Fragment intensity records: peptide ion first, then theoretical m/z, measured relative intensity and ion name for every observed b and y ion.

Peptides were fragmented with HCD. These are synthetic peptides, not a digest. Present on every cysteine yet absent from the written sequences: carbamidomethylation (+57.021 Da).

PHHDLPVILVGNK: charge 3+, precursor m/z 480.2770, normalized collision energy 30
349.174 100.0 [b6++]
530.330 78.0 [y5]
600.289 77.0 [b5]
417.246 75.0 [y4]
643.414 75.0 [y6]
318.177 56.0 [y3]
796.410 53.0 [b7]
487.205 37.0 [b4]
398.709 28.0 [b7++]
420.271 21.0 [y8++]
147.113 20.0 [y1]
261.156 17.0 [y2]
300.648 17.0 [b5++]
909.494 16.0 [b8]
455.251 14.0 [b8++]
235.119 13.0 [b2]
742.482 12.0 [y7]
839.535 12.0 [y8]
244.106 10.0 [b4++]
372.178 9.0 [b3]
1022.578 2.0 [b9]

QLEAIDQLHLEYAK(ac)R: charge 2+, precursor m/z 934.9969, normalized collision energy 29
958.510 100.0 [y7]
1314.680 76.0 [y10]
821.452 52.0 [y6]
1199.653 42.0 [y9]
708.367 40.0 [y5]
1071.595 40.0 [y8]
579.325 33.0 [y4]
749.904 29.0 [y12++]
1427.764 27.0 [y11]
814.426 23.0 [y13++]
371.193 21.0 [b3]
442.230 21.0 [b4]
1498.801 21.0 [y12]
242.150 19.0 [b2]
416.262 17.0 [y3]
175.119 15.0 [y1]
657.844 15.0 [y10++]
1627.844 15.0 [y13]
870.968 13.0 [y14++]
714.386 12.0 [y11++]
1048.542 11.0 [b9]
600.330 9.0 [y9++]
670.341 9.0 [b6]
345.224 8.0 [y2]
479.759 8.0 [y7++]
798.399 8.0 [b7]
1161.626 8.0 [b10]
555.314 6.0 [b5]
911.483 6.0 [b8]
1290.669 6.0 [b11]
1694.875 2.0 [b14]
1453.732 1.0 [b12]

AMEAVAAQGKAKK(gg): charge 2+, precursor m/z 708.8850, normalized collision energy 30
915.537 100.0 [y8]
844.500 58.0 [y7]
403.165 52.0 [b4]
645.404 37.0 [y5]
332.127 35.0 [b3]
1014.605 35.0 [y9]
607.846 32.0 [y11++]
261.156 29.0 [y1]
203.085 24.0 [b2]
543.325 24.0 [y10++]
502.233 18.0 [b5]
773.463 18.0 [y6]
460.288 16.0 [y3]
573.270 16.0 [b6]
389.251 15.0 [y2]
1085.643 14.0 [y10]
458.272 13.0 [y8++]
1156.614 13.0 [b12]
1214.685 11.0 [y11]
644.307 10.0 [b7]
1028.519 10.0 [b11]
507.806 9.0 [y9++]
588.383 8.0 [y4]
673.366 8.0 [y12++]

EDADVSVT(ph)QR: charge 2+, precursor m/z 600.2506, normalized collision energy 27
670.292 100.0 [y5]
484.192 31.0 [y3]
769.360 29.0 [y6]
431.141 20.0 [b4]
884.387 20.0 [y7]
245.077 16.0 [b2]
955.424 14.0 [y8]
303.178 13.0 [y2]
530.209 11.0 [b5]
583.260 11.0 [y4]
175.119 7.0 [y1]
316.114 6.0 [b3]
385.184 4.0 [y6++]
478.216 2.0 [y8++]
617.241 2.0 [b6]
1070.451 2.0 [y9]

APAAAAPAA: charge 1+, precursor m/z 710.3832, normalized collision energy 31
382.208 100.0 [b5]
453.246 77.0 [b6]
311.171 54.0 [b4]
258.145 43.0 [y3]
240.134 39.0 [b3]
169.097 22.0 [b2]
329.182 16.0 [y4]
550.298 4.0 [b7]
621.336 3.0 [b8]
639.346 2.0 [y8]

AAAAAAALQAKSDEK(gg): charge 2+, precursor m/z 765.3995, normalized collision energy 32
285.156 100.0 [b4]
356.193 97.0 [b5]
214.119 95.0 [b3]
1103.569 76.0 [y9]
1032.532 73.0 [y8]
427.230 72.0 [b6]
1174.606 65.0 [y10]
791.389 62.0 [y6]
720.352 43.0 [y5]
919.448 43.0 [y7]
1245.643 40.0 [y11]
498.267 35.0 [b7]
261.156 33.0 [y1]
143.081 27.0 [b2]
592.257 17.0 [y4]
611.351 15.0 [b8]
1140.601 12.0 [b13]
1316.680 10.0 [y12]
390.198 9.0 [y2]
1269.643 9.0 [b14]
739.410 6.0 [b9]
505.225 5.0 [y3]
810.447 5.0 [b10]
1025.574 4.0 [b12]
623.325 3.0 [y11++]
658.844 3.0 [y12++]
694.362 3.0 [y13++]
1387.718 3.0 [y13]
552.288 2.0 [y9++]
587.807 2.0 [y10++]
516.770 1.0 [y8++]

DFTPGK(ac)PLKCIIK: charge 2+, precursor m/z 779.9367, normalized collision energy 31
598.365 100.0 [y10++]
871.543 63.0 [y7]
1195.723 50.0 [y10]
263.103 40.0 [b2]
147.113 19.0 [y1]
648.889 14.0 [y11++]
364.150 13.0 [b3]
260.197 10.0 [y2]
533.312 10.0 [y4]
1098.670 10.0 [y9]
521.328 8.0 [y8++]
661.407 7.0 [y5]
549.839 5.0 [y9++]
1299.677 5.0 [b11]
1041.649 3.0 [y8]
373.281 2.0 [y3]
688.330 2.0 [b6]
774.491 2.0 [y6]
1186.593 2.0 [b10]
1296.771 2.0 [y11]
722.423 1.0 [y12++]